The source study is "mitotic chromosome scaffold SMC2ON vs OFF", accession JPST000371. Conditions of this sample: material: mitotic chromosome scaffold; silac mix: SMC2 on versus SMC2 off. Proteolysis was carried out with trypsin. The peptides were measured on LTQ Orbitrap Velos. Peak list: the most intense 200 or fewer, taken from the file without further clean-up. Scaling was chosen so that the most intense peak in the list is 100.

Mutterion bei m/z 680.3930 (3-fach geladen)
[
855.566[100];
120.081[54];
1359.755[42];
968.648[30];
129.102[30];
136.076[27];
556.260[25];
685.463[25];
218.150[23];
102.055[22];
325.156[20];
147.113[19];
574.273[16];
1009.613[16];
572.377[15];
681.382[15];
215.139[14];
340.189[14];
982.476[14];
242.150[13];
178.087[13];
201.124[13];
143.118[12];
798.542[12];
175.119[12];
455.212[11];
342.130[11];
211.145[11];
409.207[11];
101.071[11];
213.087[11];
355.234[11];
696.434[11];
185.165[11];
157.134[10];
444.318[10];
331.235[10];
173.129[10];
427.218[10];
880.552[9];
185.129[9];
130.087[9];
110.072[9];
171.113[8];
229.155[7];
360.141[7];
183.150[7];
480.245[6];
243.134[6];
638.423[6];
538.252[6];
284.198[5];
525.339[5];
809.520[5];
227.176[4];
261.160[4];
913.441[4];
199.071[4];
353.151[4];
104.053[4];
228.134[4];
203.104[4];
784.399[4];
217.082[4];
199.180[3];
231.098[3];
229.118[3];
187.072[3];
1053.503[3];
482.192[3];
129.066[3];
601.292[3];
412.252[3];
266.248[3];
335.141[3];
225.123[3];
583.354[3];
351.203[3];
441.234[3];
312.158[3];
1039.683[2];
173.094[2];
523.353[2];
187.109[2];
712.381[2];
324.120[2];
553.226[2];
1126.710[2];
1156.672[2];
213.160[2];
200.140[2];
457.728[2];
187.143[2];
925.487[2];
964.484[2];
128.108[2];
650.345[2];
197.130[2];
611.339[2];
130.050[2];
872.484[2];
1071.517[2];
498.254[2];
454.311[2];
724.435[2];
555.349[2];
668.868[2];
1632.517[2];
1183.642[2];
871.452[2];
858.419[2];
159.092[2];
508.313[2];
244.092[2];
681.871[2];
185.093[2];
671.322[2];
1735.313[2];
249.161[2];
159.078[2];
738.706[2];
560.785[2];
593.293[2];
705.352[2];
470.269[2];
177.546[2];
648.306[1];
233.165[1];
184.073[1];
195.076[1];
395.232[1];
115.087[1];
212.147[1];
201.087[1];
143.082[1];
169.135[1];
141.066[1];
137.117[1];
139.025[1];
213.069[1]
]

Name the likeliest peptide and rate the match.
ETELTPLESAIGILQLIAK, probability 99%

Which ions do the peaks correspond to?
855.566: y8, 968.648: y9, 129.102: y1-H2O, 556.260: b5-H2O, 685.463: y6, 218.150: y2, 102.055: a1, 147.113: y1, 574.273: b5, 572.377: y5, 215.139: LT internal, 340.189: PLE internal, 982.476: b9-H2O, 242.150: LQ internal, 201.124: y2-NH3, 143.118: IG-CO internal, 798.542: y7, 455.212: b4-H2O, 342.130: b3-H2O, 211.145: PL internal, 101.071: Imm-Q, 213.087: b2-H2O, 355.234: ILQ internal, 157.134: AI-CO internal, 444.318: y4, 331.235: y3, 427.218: PLES internal, 185.129: AI internal, 130.087: y1-NH3, 171.113: IG internal, 360.141: b3, 183.150: PL-CO internal, 243.134: EL internal, 284.198: IGI internal, 227.176: IL internal, 913.441: b8, 199.071: ES-H2O internal, 203.104: a2, 784.399: b7, 217.082: ES internal, 199.180: IL-CO internal, 231.098: b2, 1053.503: b10-H2O, 225.123: EL-H2O internal, 441.234: ELTP internal, 1039.683: y10, 1126.710: y11, 200.140: y2-H2O, 187.143: LT-CO internal, 197.130: LT-H2O internal, 611.339: PLESAI internal, 1071.517: b10, 498.254: PLESA internal, 555.349: y5-NH3, 671.322: b6, 159.078: SA internal, 212.147: PL internal 13C, 141.066: SA-H2O internal

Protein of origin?
Telomeric repeat-binding factor 2 (TERF2, Q9PU53), residues 98 to 116.

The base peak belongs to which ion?
The signal at m/z 855.566 is annotated y8: the last 8 residues (GILQLIAK), charge 1+.